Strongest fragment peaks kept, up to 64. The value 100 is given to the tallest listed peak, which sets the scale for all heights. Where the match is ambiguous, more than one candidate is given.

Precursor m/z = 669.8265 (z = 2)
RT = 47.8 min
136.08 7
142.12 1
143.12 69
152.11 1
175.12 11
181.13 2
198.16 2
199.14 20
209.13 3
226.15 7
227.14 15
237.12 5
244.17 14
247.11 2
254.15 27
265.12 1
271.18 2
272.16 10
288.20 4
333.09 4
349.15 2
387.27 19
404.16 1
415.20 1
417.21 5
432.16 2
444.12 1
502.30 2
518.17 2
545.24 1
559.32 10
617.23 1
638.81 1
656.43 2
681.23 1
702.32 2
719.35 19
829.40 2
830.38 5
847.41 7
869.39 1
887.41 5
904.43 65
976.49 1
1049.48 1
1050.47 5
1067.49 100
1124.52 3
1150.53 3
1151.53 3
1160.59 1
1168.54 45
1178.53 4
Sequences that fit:
  (cam)-ITYGQC(cam)GDVLR: 0.80
Fragment ions:
y9 1067.49
a1 143.12
y8 904.43
y10 1168.54
b2-H2O 254.15
y6 719.35
y3 387.27
a2 244.17
y1 175.12
y5 559.32
b2 272.16
y7 847.41
immonium Y 136.08
int. TY-CO 237.12
y7-NH3 830.38
b3-H2O 417.21
y8-NH3 887.41
y9-NH3 1050.47
y2 288.20
int. C(cam)GD 333.09
y10-H2O M+1 1151.53
y10-H2O 1150.53
int. YGQ 349.15
y2-NH3 271.18
y4 502.30
int. TY-H2O 247.11
y6-NH3 702.32
y7-H2O 829.40
int. C(cam)GDV 432.16
int. TY 265.12
y7-H2O++ 415.20
y9-H2O 1049.48

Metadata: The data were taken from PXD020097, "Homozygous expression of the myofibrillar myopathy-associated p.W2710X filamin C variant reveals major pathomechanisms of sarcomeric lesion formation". The biological material was derived from Mus musculus. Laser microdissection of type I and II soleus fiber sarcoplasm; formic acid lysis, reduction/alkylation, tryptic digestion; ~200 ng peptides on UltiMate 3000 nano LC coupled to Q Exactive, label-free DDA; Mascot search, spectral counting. Experimental condition: material: soleus muscle fiber sarcoplasm, laser-microdissected; extract: tryptic digest. Cleavage enzyme: trypsin. Which instrument? Q Exactive.